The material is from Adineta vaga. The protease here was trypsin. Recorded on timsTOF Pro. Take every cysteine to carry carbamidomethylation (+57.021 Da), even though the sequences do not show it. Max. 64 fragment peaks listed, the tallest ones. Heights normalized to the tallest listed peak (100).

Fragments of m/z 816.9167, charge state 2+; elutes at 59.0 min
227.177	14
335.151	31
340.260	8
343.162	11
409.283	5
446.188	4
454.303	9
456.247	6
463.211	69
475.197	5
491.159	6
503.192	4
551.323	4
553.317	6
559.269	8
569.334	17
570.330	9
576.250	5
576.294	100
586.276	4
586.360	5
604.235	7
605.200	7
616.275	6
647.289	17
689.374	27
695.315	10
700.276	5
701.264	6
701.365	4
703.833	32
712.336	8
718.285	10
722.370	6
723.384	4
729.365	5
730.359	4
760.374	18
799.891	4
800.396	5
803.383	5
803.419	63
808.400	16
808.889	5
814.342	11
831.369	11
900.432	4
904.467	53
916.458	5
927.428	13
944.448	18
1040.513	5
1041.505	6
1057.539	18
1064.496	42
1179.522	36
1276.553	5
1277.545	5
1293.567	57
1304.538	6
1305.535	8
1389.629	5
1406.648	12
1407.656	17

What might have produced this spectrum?
ILINDCTNILQCR
Confidence in the match: 0.99

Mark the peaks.
b2 (227.177), y2 (335.151), b3 (340.260), int(IND) (343.162), y3-NH3 (446.188), b4 (454.303), int(LIND) (456.247), y3 (463.211), int(NDCT) (491.159), int(INDC) (503.192), b5-H2O (551.323), y4-NH3 (559.269), b5 (569.334), y4 (576.294), y10++ (647.289), y5 (689.374), y11-NH3++ (695.315), a6 (701.365), y11++ (703.833), b6-NH3 (712.336), b6 (729.365), y12++ (760.374), y6 (803.419), prec-NH3++ (808.400), y7 (904.467), a8 (916.458), b8-NH3 (927.428), b8 (944.448), b9-NH3 (1040.513), b9 (1057.539), y8 (1064.496), y9 (1179.522), y10-NH3 (1276.553), y10 (1293.567), y11-NH3 (1389.629), y11 (1406.648), y11 isotope (1407.656)

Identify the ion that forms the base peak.
The annotation at m/z 576.294 is y4, which stands for the last 4 residues (LQCR), charge 1+.

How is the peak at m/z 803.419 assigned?
mz=803.419; ion=y6; description=the last 6 residues (NILQCR), charge 1+

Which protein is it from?
AAA+ ATPase domain-containing protein (BJG266_LOCUS14079, A0A814E9G4, Adineta steineri), residues 848 to 860; it is shared, with other genes numbering 4.